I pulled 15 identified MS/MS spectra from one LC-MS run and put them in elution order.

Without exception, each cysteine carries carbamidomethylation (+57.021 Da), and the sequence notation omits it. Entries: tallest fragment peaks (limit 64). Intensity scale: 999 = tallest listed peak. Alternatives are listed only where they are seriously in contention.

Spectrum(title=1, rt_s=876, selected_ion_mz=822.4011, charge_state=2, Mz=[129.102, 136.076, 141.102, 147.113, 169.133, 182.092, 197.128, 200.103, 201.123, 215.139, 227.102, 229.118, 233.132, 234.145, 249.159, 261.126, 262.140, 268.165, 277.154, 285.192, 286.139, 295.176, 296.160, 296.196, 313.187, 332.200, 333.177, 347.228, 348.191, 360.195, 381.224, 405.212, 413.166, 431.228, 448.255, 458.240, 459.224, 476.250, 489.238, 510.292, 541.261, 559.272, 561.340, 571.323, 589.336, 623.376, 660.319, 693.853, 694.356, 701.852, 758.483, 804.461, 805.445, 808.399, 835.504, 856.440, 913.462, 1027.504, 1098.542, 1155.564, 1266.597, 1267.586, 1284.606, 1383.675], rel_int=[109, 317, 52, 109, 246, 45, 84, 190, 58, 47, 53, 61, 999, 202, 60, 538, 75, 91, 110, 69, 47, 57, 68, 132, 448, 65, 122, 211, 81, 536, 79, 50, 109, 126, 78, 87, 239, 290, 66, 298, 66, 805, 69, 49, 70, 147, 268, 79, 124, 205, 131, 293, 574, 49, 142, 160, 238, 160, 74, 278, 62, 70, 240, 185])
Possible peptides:
#1 M(ox)IVEGANGPVTPEADK 99%
Ions assigned:
129.102 y1-18
147.113 y1
197.128 b2-64
201.123 int. VT
227.102 int. PE
229.118 int. VE
233.132 a2
261.126 b2
262.140 y2
286.139 int. VEG
296.196 b3-64
332.200 a3
333.177 y3
360.195 b3
413.166 int. PEAD
489.238 b4
541.261 y5-18
559.272 y5
660.319 y6
856.440 y8
913.462 y9
1027.504 y10
1098.542 y11
1155.564 y12
1266.597 y13-18
1267.586 y13-17
1284.606 y13
1383.675 y14

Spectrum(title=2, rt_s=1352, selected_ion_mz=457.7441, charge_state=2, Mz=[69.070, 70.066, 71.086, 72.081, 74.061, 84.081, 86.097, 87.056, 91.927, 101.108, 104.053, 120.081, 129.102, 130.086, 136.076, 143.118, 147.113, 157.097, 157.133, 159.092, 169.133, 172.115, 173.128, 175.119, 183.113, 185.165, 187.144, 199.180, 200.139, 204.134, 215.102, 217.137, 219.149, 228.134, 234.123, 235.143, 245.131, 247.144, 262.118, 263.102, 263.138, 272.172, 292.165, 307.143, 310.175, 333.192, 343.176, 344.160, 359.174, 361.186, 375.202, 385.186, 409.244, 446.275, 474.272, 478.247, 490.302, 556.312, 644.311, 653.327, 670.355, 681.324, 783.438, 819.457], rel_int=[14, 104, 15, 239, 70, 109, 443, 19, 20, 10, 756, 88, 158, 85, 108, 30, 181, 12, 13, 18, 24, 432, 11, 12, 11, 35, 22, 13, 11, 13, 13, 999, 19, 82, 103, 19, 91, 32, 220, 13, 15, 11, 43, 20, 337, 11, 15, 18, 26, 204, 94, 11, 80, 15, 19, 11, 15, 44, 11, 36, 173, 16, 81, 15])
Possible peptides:
#1 MINFVYK 99%
Ions assigned:
72.081 imm V
84.081 imm K-17
86.097 imm L/I
87.056 imm N
101.108 imm K
104.053 imm M
120.081 imm F
129.102 y1-18
130.086 y1-17
136.076 imm Y
147.113 y1
200.139 int. IN-28
217.137 a2
219.149 int. FV-28
228.134 int. IN
234.123 int. NF-28
235.143 int. VY-28
245.131 b2
247.144 int. FV
262.118 int. NF
263.138 int. VY
292.165 y2-18
310.175 y2
359.174 b3
361.186 int. NFV
375.202 int. INF
409.244 y3
474.272 int. INFV
556.312 y4
653.327 y5-17
670.355 y5
783.438 y6

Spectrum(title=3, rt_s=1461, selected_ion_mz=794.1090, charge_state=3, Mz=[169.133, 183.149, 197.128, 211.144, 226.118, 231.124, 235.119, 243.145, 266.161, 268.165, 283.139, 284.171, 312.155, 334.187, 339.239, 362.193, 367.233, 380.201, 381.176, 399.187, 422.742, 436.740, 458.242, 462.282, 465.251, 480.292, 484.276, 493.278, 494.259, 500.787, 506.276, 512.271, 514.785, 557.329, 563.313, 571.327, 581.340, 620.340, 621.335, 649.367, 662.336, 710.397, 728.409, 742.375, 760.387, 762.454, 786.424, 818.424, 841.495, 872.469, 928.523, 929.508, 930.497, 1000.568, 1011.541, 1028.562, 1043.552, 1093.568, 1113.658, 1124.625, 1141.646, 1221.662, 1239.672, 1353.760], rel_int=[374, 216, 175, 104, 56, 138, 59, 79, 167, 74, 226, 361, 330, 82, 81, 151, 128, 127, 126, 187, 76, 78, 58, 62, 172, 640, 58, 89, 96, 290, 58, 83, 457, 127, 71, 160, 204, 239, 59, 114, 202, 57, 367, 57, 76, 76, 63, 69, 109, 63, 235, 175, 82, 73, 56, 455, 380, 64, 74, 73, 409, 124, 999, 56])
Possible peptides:
#1 NKHPGQPIGVIPVDSIFTPVHK 99%
Ions assigned:
169.133 int. PV-28
183.149 int. PI-28
197.128 int. PV
211.144 int. PI
226.118 b2-17
235.119 int. HP
243.145 b2
266.161 y2-18
268.165 int. PIG
283.139 int. PGQ
284.171 y2
312.155 int. PVD
334.187 int. PVH
362.193 b3-18
367.233 int. PIGV
380.201 b3
399.187 int. PVDS
436.740 b8(2+)
462.282 y4-18
465.251 b9(2+)
480.292 y4
493.278 int. PGQPI
506.276 b10-17(2+)
512.271 int. PVDSI
514.785 b10(2+)
571.327 b11(2+)
581.340 y5
620.340 y11(2+)
662.336 b6
710.397 y6-18
728.409 y6
841.495 y7
872.469 b8
928.523 y8
1000.568 a10
1011.541 b10-17
1028.562 b10
1043.552 y9
1113.658 a11
1124.625 b11-17
1141.646 b11
1221.662 b12-17
1239.672 y11

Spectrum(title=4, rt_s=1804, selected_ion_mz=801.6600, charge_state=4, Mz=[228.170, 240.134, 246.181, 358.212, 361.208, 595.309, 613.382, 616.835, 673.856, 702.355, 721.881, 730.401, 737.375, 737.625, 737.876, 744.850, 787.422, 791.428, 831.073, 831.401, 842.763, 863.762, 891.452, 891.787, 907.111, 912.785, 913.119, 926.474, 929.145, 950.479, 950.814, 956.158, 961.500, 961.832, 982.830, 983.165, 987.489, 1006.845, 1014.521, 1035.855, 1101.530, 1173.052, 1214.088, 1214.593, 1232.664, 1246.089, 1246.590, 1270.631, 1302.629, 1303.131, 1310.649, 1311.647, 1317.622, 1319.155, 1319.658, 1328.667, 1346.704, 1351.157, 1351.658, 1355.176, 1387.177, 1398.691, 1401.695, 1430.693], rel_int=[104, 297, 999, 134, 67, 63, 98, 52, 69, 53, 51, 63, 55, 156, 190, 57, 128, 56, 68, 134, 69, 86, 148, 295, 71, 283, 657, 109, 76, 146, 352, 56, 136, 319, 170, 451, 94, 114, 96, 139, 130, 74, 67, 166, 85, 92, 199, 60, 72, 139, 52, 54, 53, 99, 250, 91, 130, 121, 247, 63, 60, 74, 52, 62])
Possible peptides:
#1 VSAPLFVRPETGM(ox)NDNLNGVERPVSFDVK 90%
Ions assigned:
228.170 y2-18
240.134 b3-18
246.181 y2
358.212 int. PLF
361.208 y3
595.309 y5
613.382 int. PLFVR
616.835 y11(2+)
673.856 y12(2+)
721.881 y13-17(2+)
730.401 y13(2+)
737.375 y26(4+)
737.625 y26(4+) iso1
737.876 y26(4+) iso2
787.422 y14(2+)
791.428 y7
863.762 y23(3+)
912.785 y24(3+)
913.119 y24(3+) iso1
950.479 y25(3+)
950.814 y25(3+) iso1
982.830 y26(3+)
983.165 y26(3+) iso1
1232.664 y11
1346.704 y12

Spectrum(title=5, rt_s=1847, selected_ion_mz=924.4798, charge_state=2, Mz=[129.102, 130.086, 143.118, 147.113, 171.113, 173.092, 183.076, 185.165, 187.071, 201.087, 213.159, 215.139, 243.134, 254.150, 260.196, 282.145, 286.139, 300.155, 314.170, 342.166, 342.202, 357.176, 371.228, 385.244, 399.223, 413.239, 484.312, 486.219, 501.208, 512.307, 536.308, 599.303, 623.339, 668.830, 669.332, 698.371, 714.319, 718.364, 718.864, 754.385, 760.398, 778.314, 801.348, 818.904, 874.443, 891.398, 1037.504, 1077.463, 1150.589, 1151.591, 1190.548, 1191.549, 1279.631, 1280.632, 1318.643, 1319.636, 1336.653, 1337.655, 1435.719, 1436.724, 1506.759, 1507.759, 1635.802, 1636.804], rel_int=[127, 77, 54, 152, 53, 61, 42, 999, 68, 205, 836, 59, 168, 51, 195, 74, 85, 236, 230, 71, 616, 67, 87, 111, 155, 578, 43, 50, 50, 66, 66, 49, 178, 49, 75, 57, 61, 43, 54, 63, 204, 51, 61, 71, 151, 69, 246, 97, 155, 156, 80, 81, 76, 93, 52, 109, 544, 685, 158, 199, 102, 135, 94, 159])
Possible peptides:
#1 VIEAVGEIYNHSFELK 99%
Ions assigned:
129.102 y1-18
130.086 y1-17
143.118 int. AV-28
147.113 y1
171.113 int. AV
173.092 int. EA-28
183.076 int. EA-18
185.165 a2
187.071 int. GE
201.087 int. EA
213.159 b2
215.139 int. IE-28
243.134 int. IE
260.196 y2
282.145 int. EAV-18
286.139 int. VGE
300.155 int. EAV
314.170 int. IEA
342.202 b3
357.176 int. EAVG
371.228 y3-18
385.244 a4
399.223 int. VGEI
413.239 b4
484.312 a5
501.208 int. HSFE
512.307 b5
536.308 y4
623.339 y5
668.830 y11(2+)
669.332 y11(2+) iso1
698.371 b7
718.364 y12(2+)
718.864 y12(2+) iso1
760.398 y6
874.443 y7
1037.504 y8
1150.589 y9
1151.591 y9 iso1
1279.631 y10
1280.632 y10 iso1
1318.643 y11-18
1319.636 y11-17
1336.653 y11
1337.655 y11 iso1
1435.719 y12
1436.724 y12 iso1
1506.759 y13
1507.759 y13 iso1
1635.802 y14
1636.804 y14 iso1

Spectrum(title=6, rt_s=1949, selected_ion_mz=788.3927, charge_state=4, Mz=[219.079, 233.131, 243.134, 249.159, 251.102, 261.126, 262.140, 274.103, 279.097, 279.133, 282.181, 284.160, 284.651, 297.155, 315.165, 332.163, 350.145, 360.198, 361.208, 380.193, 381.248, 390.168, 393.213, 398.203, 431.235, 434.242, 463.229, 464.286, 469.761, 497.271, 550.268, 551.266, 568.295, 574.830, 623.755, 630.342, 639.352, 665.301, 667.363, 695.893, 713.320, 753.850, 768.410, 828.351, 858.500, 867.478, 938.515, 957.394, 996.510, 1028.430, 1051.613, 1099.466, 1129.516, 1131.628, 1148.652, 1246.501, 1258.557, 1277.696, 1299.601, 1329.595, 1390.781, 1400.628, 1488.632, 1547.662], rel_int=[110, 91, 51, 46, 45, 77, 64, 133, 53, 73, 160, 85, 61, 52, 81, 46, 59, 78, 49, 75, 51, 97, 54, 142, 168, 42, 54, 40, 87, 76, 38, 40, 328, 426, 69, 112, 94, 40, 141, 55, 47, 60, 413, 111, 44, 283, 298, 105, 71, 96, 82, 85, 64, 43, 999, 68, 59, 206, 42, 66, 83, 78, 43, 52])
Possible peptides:
#1 NVTTVPDHLSYDEAAM(ox)IEPLAVTVHAANR 90%
Ions assigned:
219.079 int. AM(ox)
233.131 int. M(ox)I-28
243.134 int. IE
251.102 int. SY
261.126 int. M(ox)I
279.097 int. YD
282.181 int. PLA
284.651 y5(2+)
297.155 b3-18
315.165 b3
332.163 int. AM(ox)I
350.145 int. PDH
360.198 y3
381.248 int. PLAV
390.168 int. M(ox)IE
398.203 b4-18
431.235 y4
434.242 y8(2+)
463.229 int. PDHL
469.761 y9(2+)
497.271 b5-18
551.266 y5-17
568.295 y5
574.830 y11(2+)
630.342 y12-18(2+)
639.352 y12(2+)
667.363 y6
695.893 y13(2+)
713.320 int. PDHLSY
768.410 y7
867.478 y8
938.515 y9
1131.628 y11-17
1148.652 y11
1277.696 y12
1390.781 y13

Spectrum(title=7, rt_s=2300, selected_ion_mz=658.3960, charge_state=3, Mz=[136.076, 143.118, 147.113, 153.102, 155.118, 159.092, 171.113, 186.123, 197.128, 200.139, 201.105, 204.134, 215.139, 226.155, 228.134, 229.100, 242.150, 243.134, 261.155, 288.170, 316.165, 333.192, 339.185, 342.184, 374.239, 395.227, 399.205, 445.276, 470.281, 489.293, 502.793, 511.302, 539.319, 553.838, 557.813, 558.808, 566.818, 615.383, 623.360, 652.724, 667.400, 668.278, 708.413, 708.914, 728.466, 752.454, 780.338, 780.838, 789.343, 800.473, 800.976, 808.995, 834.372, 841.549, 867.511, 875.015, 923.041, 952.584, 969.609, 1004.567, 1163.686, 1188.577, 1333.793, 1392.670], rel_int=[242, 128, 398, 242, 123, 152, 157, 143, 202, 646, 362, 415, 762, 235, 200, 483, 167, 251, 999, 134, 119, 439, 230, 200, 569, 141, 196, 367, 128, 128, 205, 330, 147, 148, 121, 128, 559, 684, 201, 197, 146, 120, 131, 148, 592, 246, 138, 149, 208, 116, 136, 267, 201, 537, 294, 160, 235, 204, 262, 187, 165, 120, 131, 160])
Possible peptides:
#1 KPMLGIGLGHQLLGLALGGK 99%
Ions assigned:
143.118 int. LG-28
147.113 y1
171.113 int. LG
186.123 y2-18
201.105 int. PM-28
204.134 y2
226.155 b2
228.134 int. GIG
229.100 int. PM
242.150 int. QL
261.155 y3
339.185 b3-18
342.184 int. PML
374.239 y4
399.205 int. PMLG
445.276 y5
470.281 b4
502.793 b10(2+)
553.838 y11(2+)
557.813 b11-18(2+)
566.818 b11(2+)
615.383 y7
623.360 b12(2+)
652.724 precursor-17(3+)
667.400 y14(2+)
708.413 b14(2+)
708.914 b14(2+) iso1
728.466 y8
752.454 y16(2+)
800.473 b16(2+)
800.976 b16(2+) iso1
808.995 y17(2+)
841.549 y9
867.511 b9
923.041 y19(2+)
952.584 y10-17
969.609 y10
1004.567 b10
1163.686 y12
1333.793 y14

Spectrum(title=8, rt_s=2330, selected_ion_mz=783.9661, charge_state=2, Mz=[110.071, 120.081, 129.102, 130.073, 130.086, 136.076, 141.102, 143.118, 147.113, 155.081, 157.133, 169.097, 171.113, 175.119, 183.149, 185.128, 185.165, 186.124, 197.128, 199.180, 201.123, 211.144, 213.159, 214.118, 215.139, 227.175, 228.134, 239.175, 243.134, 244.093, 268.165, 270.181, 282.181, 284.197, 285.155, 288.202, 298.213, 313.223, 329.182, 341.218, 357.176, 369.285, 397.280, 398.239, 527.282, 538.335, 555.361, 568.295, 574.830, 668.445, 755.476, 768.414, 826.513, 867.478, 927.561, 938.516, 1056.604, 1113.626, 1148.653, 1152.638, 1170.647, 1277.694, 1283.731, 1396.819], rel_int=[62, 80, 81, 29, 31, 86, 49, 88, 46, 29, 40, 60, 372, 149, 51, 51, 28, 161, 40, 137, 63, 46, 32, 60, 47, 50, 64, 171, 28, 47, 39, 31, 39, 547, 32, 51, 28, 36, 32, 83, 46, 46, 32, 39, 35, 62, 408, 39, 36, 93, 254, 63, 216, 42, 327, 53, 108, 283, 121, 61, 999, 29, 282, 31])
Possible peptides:
#1 VAIIGGETASLPGIIR 99%
Ions assigned:
143.118 a2
155.081 int. PG
157.133 int. AI-28
171.113 b2
175.119 y1
183.149 int. LP-28
185.128 int. AI
199.180 int. II-28
201.123 int. SL
211.144 int. LP
227.175 int. II
228.134 int. IGG
244.093 int. GGE
268.165 int. LPG
284.197 b3
288.202 y2
298.213 int. AII
341.218 int. IIGG
357.176 int. IGGE
369.285 a4
397.280 b4
538.335 y5-17
555.361 y5
668.445 y6
755.476 y7
826.513 y8
927.561 y9
1056.604 y10
1113.626 y11
1152.638 y12-18
1170.647 y12
1283.731 y13
1396.819 y14

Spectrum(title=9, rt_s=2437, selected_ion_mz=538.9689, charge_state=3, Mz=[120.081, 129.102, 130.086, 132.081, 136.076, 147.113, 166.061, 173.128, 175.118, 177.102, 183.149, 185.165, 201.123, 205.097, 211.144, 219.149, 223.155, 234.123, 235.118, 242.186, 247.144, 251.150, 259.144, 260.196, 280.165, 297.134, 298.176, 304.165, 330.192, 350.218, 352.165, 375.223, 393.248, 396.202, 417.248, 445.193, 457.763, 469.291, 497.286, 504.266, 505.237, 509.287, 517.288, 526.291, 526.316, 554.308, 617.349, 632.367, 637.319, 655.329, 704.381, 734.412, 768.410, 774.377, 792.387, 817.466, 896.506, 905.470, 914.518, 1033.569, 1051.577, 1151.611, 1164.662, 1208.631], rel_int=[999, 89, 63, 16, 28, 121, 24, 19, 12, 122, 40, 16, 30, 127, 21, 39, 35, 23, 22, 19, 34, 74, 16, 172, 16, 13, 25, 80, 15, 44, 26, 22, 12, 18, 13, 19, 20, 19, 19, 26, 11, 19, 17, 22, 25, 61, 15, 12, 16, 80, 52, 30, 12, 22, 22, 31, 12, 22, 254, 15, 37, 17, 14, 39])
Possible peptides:
#1 FGFVLHPLSIEDIK 99%
Ions assigned:
120.081 imm F
129.102 y1-18
130.086 y1-17
147.113 y1
173.128 int. LS-28
177.102 a2
183.149 int. PL-28
201.123 int. LS
205.097 b2
211.144 int. PL
219.149 int. FV-28
223.155 int. LH-28
235.118 int. HP
242.186 y2-18
247.144 int. FV
251.150 int. LH
260.196 y2
280.165 int. PLS-18
298.176 int. PLS
304.165 int. GFV
350.218 int. VLH
352.165 b3
375.223 y3
417.248 int. GFVL
445.193 int. SIED
457.763 y8(2+)
497.286 int. FVLH
504.266 y4
517.288 y9-18(2+)
526.291 y9(2+)
617.349 y5
632.367 y11(2+)
655.329 int. PLSIED
704.381 y6
734.412 y13(2+)
817.466 y7
896.506 y8-18
914.518 y8
1033.569 y9-18
1051.577 y9
1164.662 y10

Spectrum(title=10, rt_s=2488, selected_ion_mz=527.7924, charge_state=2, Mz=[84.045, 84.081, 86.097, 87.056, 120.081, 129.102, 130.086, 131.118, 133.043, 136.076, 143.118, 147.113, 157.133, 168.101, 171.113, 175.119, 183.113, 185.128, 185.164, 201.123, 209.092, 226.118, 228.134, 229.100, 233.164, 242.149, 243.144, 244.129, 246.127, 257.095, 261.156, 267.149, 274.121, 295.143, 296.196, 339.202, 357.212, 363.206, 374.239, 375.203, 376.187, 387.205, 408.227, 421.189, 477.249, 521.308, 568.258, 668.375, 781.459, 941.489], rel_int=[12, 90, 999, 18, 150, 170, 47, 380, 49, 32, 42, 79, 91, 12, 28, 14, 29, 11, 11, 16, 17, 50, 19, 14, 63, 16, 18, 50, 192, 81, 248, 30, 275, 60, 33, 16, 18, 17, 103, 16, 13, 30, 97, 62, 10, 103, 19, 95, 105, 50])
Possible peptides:
#1 LCLFFLNK 99%
Ions assigned:
84.081 imm K-17
86.097 imm L/I
87.056 imm N
120.081 imm F
129.102 y1-18
130.086 y1-17
133.043 imm C(cam)
147.113 y1
228.134 int. LN
243.144 y2-18
244.129 y2-17
246.127 a2
261.156 y2
267.149 int. FF-28
274.121 b2
295.143 int. FF
357.212 y3-17
374.239 y3
375.203 int. FLN
387.205 b3
408.227 int. LFF
421.189 int. CLF
521.308 y4
568.258 int. CLFF
668.375 y5
781.459 y6
941.489 y7

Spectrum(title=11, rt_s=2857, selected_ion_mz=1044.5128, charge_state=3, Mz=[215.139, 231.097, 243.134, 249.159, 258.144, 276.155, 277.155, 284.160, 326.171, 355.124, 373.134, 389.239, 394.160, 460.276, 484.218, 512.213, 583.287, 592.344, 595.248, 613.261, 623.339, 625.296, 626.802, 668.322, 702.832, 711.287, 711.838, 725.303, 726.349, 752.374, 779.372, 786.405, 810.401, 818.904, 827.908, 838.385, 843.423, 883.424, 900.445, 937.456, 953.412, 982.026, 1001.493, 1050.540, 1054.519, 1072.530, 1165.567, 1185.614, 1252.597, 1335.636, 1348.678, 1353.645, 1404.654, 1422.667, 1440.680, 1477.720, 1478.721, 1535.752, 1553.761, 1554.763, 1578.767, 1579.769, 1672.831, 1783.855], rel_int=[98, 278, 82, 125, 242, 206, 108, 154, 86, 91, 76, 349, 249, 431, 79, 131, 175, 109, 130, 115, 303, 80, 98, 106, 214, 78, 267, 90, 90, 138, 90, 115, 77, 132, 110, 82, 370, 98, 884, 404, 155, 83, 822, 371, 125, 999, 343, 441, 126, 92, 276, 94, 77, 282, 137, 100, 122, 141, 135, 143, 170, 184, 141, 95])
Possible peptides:
#1 LVLEHCGQIDSTSITEYLATGGYYALEK 99%
Ions assigned:
215.139 int. IT
231.097 int. TE
243.134 int. LE
249.159 int. YL-28
258.144 y2-18
276.155 y2
277.155 int. YL
389.239 y3
394.160 int. TEY
460.276 y4
583.287 b10(2+)
592.344 b5
623.339 y5
626.802 b11(2+)
668.322 b12-18(2+)
711.838 b13-18(2+)
752.374 b6
786.405 y6
818.904 b15-18(2+)
827.908 b15(2+)
843.423 y7
883.424 y8-17
900.445 y8
937.456 b8
1001.493 y9
1050.540 b9
1054.519 y10-18
1072.530 y10
1165.567 b10
1185.614 y11
1252.597 b11
1335.636 b12-18
1348.678 y12
1353.645 b12
1422.667 b13-18
1440.680 b13
1477.720 y13
1478.721 y13 iso1
1535.752 b14-18
1553.761 b14
1554.763 b14 iso1
1578.767 y14
1579.769 y14 iso1
1783.855 b16

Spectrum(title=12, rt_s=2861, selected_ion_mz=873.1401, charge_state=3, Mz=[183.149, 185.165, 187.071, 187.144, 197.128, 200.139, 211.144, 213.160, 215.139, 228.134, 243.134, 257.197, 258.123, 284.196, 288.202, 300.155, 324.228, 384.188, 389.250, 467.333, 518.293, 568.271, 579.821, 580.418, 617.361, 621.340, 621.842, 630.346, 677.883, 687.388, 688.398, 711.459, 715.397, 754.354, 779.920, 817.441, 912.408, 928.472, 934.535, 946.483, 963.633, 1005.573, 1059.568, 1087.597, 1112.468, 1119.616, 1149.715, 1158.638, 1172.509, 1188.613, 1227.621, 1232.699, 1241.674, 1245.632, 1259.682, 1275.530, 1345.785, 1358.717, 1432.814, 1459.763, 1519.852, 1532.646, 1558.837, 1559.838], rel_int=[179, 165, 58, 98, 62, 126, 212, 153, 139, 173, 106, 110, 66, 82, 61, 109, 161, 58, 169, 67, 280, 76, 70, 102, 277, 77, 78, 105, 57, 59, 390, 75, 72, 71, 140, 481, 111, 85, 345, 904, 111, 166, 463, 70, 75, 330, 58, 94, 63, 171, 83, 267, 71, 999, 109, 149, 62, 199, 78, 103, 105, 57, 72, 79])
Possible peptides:
#1 KKPIIMSTGMATLGEIEEAVETIR 99%
Ions assigned:
183.149 int. PI-28
187.071 int. GE
187.144 int. TL-28
197.128 int. TL-18
211.144 int. PI
215.139 int. TL
243.134 int. EI
257.197 b2
288.202 y2
300.155 int. LGE
324.228 int. PII
389.250 y3
467.333 b4
518.293 y4
579.821 b11(2+)
580.418 b5
617.361 y5
621.340 b12-18(2+)
621.842 b12-18(2+) iso1
630.346 b12(2+)
677.883 b13-18(2+)
688.398 y6
711.459 b6
715.397 b14(2+)
779.920 b15(2+)
817.441 y7
928.472 y8-18
946.483 y8
1059.568 y9
1087.597 b10
1158.638 b11
1188.613 y10
1227.621 y11-18
1241.674 b12-18
1245.632 y11
1259.682 b12
1358.717 y12
1459.763 y13
1558.837 b15
1559.838 b15 iso1

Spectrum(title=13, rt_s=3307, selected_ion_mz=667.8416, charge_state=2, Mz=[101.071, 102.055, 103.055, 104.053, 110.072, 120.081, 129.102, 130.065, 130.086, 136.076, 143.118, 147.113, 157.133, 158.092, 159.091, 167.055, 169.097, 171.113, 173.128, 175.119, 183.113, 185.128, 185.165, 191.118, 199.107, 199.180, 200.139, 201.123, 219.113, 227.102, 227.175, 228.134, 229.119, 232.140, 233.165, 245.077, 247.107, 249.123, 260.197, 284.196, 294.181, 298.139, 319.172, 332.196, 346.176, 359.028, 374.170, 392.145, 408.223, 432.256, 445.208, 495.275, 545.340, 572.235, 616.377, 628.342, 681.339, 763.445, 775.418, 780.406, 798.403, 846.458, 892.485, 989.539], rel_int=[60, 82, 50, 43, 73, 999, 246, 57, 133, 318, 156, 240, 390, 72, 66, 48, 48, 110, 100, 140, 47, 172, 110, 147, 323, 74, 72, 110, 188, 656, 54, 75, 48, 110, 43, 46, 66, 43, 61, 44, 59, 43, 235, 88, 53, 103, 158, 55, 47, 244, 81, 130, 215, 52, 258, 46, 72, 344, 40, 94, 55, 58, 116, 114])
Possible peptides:
#1 (pyro)-QYAPEFALLSGR 99%
Ions assigned:
101.071 imm Q
102.055 imm E
120.081 imm F
136.076 imm Y
158.092 y1-17
175.119 y1
232.140 y2
247.107 a2
298.139 int. APE
319.172 y3
332.196 int. FAL
374.170 int. PEF
432.256 y4
445.208 int. APEF
495.275 y9(2+)
545.340 y5
572.235 b5
616.377 y6
763.445 y7
892.485 y8
989.539 y9

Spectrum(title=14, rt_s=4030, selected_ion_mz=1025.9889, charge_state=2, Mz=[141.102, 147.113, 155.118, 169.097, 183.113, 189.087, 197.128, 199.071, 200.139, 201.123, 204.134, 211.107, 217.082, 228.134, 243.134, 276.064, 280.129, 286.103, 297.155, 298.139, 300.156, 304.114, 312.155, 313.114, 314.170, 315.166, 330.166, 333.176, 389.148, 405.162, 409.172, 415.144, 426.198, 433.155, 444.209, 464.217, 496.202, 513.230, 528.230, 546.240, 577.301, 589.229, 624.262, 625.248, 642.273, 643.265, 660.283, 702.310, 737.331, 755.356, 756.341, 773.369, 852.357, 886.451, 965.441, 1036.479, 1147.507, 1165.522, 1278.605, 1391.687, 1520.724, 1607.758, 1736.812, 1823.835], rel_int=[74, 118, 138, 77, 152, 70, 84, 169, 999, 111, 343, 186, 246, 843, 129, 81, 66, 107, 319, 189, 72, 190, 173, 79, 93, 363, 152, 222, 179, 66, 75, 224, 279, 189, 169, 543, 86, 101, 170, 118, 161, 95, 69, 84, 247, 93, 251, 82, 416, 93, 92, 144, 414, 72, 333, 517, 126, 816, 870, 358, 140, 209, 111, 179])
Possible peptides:
#1 NLSESEIIEALDCIMEGK 99%
Ions assigned:
147.113 y1
183.113 int. LS-18
189.087 int. SE-28
199.071 int. SE-18
200.139 a2
201.123 int. LS
204.134 y2
211.107 b2-17
217.082 int. SE
228.134 b2
243.134 int. EI
276.064 int. DC
286.103 int. SES-18
297.155 b3-18
298.139 b3-17
300.156 int. ALD
304.114 int. SES
312.155 int. LSE-18
314.170 int. IEA
315.166 b3
330.166 int. LSE
333.176 y3
389.148 int. LDC
405.162 int. CIM
426.198 b4-18
433.155 int. SESE
444.209 b4
464.217 y4
513.230 b5-18
577.301 y5
642.273 b6-18
660.283 b6
737.331 y6
755.356 b7-18
756.341 b7-17
773.369 b7
852.357 y7
886.451 b8
965.441 y8
1036.479 y9
1147.507 y10-18
1165.522 y10
1278.605 y11
1391.687 y12
1520.724 y13
1607.758 y14
1736.812 y15
1823.835 y16

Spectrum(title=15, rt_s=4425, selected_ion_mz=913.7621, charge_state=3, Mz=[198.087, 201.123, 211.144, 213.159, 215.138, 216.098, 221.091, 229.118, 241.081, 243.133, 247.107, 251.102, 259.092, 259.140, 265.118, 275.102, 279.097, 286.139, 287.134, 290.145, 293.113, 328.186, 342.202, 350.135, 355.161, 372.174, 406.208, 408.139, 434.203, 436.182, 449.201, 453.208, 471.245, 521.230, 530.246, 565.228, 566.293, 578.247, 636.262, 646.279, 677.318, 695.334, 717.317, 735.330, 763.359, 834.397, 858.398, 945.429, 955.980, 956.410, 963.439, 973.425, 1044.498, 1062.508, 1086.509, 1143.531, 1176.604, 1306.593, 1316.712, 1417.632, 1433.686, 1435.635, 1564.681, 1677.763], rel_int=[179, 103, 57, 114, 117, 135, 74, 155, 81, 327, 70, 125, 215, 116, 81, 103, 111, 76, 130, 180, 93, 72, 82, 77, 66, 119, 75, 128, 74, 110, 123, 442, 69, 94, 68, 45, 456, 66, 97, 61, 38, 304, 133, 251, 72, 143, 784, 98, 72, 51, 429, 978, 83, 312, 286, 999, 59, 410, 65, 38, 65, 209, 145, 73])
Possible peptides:
#1 ASGAFSDVVEVLEEYGIDYEIYDR 99%
Ions assigned:
198.087 b3-18
201.123 int. VE-28
213.159 int. VL
215.138 int. LE-28
216.098 b3
221.091 int. YG
229.118 int. VE
241.081 int. EE-18
243.133 int. LE
251.102 int. DY-28
259.092 int. EE
259.140 a4
265.118 int. EY-28
275.102 int. EY-18
279.097 int. DY
286.139 int. GID
287.134 b4
290.145 y2
293.113 int. EY
328.186 int. VVE
342.202 int. EVL
350.135 int. FSD
372.174 int. LEE
406.208 a5
408.139 int. DYE
434.203 b5
436.182 y3-17
449.201 int. FSDV
453.208 y3
471.245 int. EVLE
521.230 b6
566.293 y4
636.262 b7
677.318 y5-18
695.334 y5
717.317 b8-18
735.330 b8
834.397 b9
858.398 y6
945.429 b10-18
963.439 b10
973.425 y7
1044.498 b11-18
1062.508 b11
1086.509 y8
1143.531 y9
1306.593 y10
1417.632 y11-18
1433.686 b14
1435.635 y11
1564.681 y12
1677.763 y13

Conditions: A cellulose-degrading, methane-producing microbial consortium (SEM1b) enriched from a biogas reactor was grown on spruce cellulose and sampled over its life cycle at eight time points in triplicate flasks. Metaproteomics, with metatranscriptomics and metabolomics, was used to estimate absolute protein and RNA levels and protein-to-RNA ratios per population over time. Sample details: organism: SEM1b microbial consortium (Ruminiclostridium thermocellum, Coprothermobacter proteolyticus, Methanothermobacter thermautotrophicus and others); material: cells from culture; medium: spruce cellulose medium; time: 13 h. Proteins were proteolysed with trypsin. Instrument: Q Exactive (fragmentation by HCD).